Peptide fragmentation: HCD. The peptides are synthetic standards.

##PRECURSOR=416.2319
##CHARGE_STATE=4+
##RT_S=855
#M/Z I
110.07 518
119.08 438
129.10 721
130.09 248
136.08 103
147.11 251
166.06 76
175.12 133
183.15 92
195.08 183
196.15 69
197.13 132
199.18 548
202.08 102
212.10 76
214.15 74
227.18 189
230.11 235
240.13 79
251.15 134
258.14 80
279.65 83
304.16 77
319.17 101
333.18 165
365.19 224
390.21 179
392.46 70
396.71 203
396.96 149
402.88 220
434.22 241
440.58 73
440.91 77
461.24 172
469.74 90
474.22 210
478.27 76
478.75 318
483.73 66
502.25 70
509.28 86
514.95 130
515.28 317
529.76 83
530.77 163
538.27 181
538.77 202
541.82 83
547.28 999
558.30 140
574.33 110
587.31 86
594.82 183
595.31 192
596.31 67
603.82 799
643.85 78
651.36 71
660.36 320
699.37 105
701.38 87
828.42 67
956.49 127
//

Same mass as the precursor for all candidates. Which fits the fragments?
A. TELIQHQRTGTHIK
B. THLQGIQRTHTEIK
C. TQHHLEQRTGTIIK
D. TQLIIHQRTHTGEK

D fits best.

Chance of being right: 99%
Fragment ions:
y1	147.11
y3	333.18
y4	434.22
y8	956.49
y8^2+	478.75
y9^2+	547.28
y9^3+	365.19
y10^2+	603.82
y10^3+	402.88
y11^2+	660.36
y11^3+	440.58
y12^3+	478.27
b2	230.11
y1-H2O	129.10
y1-NH3	130.09
y2-H2O	258.14
y8-H2O^2+	469.74
y9-H2O^2+	538.27
y10-H2O^2+	594.82
y11-H2O^2+	651.36
b2-H2O	212.10
int LI-CO	199.18
int LI	227.18
int IH	251.15
Imm-H	110.07
y11^3+ isotope	440.91
y9-H2O^2+ isotope	538.77
y10-H2O^2+ isotope	595.31